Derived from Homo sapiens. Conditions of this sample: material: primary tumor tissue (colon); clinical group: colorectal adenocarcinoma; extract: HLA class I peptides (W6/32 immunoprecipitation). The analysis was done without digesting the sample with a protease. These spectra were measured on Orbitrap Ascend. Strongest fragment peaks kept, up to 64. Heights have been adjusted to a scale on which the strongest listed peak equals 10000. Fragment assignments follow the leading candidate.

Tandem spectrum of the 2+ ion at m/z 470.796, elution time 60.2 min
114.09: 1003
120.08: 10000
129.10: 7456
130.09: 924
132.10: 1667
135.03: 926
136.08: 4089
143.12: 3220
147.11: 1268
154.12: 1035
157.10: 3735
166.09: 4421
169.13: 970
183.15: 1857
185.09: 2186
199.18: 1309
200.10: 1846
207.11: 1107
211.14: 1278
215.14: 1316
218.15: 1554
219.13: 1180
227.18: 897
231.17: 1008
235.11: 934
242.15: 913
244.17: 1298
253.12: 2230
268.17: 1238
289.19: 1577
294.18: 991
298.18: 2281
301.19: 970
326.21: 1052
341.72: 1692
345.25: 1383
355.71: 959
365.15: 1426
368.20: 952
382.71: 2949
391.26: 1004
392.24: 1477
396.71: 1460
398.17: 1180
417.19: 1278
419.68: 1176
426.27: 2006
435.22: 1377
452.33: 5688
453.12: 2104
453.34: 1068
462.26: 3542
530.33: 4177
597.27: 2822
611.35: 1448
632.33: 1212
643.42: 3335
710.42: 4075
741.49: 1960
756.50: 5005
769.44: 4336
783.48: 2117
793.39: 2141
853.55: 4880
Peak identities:
| m/z | ion |
|---|---|
| 132.10 | y1 +L |
| 231.17 | y2 +V |
| 643.42 | y6 |
| 756.50 | y7 +L |
| 853.55 | y8 +P |
| 185.09 | b2 +SP |
| 298.18 | b3 +L |
| 426.27 | b4 +K |
| 242.15 | b5²⁺ +G |
| 611.35 | b6 +Q |
| 710.42 | b7 +V |
| 355.71 | b7²⁺ |
| 114.09 | y1-H2O |
| 157.10 | a2 |
Best match: SPLKGQVVL (prob. 0.99)
Molecular formula: C43H77N11O12; Share of listed intensity explained: 25%; Cleavages seen: 8 of 8; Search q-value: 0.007; Protein: von Willebrand factor A domain-containing protein 8 (VWA8, A3KMH1); Taxon: Homo sapiens; Order not fixed by the main ion series: none